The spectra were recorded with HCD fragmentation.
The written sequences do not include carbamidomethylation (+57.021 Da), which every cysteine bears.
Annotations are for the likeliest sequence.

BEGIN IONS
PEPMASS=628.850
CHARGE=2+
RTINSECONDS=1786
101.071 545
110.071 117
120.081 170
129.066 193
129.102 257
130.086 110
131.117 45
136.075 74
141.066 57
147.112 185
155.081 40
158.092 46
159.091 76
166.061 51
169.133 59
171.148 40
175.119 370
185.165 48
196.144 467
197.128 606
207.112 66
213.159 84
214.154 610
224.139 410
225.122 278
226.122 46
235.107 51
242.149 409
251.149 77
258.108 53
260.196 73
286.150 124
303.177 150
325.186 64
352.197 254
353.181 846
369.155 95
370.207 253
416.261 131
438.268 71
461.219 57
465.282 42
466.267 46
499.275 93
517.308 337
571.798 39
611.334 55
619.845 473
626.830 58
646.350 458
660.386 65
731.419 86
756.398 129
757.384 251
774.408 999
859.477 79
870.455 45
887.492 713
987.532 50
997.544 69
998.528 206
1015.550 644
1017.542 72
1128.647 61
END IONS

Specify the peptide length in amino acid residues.
Number of residues: 10.

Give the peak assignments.
175.119 = y1 +R, 303.177 = y2 +Q, 416.261 = y3 +L, 517.308 = y4 +T, 646.350 = y5 +E, 774.408 = y6 +Q, 887.492 = y7 +I, 1015.550 = y8 +Q, 242.149 = b2 +QL, 370.207 = b3 +Q, 158.092 = y1-NH3, 286.150 = y2-NH3, 756.398 = y6-H2O, 757.384 = y6-NH3, 997.544 = y8-H2O, 998.528 = y8-NH3, 499.275 = y8-H2O 2+, 224.139 = b2-H2O, 225.122 = b2-NH3, 352.197 = b3-H2O, 353.181 = b3-NH3, 465.282 = b4-H2O, 466.267 = b4-NH3, 101.071 = a1, 214.154 = a2, 619.845 = precursor-H2O 2+, 258.108 = internal QE

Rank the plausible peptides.
1. QLQIQETLQR | 99%

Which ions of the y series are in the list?
y1, y2, y3, y4, y5, y6, y7 and y8.

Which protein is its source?
Nuclear pore complex protein Nup155 (NUP155, O75694), residues 1154 to 1163.

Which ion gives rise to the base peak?
m/z 774.408 corresponds to y6, i.e. the last 6 residues (QETLQR), charge 1+.